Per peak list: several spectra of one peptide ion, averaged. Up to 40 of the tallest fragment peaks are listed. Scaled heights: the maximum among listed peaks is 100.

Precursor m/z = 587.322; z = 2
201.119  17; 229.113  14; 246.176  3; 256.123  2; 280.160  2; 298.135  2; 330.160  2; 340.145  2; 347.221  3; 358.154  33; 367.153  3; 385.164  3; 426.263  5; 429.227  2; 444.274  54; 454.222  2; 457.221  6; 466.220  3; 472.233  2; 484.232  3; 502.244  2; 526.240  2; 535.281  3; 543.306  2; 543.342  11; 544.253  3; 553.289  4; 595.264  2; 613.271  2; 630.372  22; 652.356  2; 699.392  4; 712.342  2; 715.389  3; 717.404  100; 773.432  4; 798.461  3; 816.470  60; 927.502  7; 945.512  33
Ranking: {"DLEVSSVPTVK": "99%"}
Modified residues: none | Formula: C51H88N12O19 | Calculated monoisotopic mass: 1172.6289 Da | Intensity explained: 90% | From protein: ATP synthase subunit gamma, chloroplastic (P0C1M0) | Position in protein: 173-183 | Protein's organism: Zea mays | Order not fixed by the main ion series: D1-L2, V10-K11
Peak labels:
a2 201.12
b2 229.11
y2 246.18
a3 330.16
b3-H2O 340.15
y3 347.22
b3 358.15
y4-H2O 426.26
a4 429.23
y4 444.27
b4 457.22
b5-H2O 526.24
y5 543.34
b5 544.25
b6-H2O 613.27
y6 630.37
y7-H2O 699.39
b7-H2O 712.34
y7 717.40
y8-H2O 798.46
y8 816.47
y9-H2O 927.50
y9 945.51

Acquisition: Taxonomy: Zea mays. Note that fragmentation was by CID.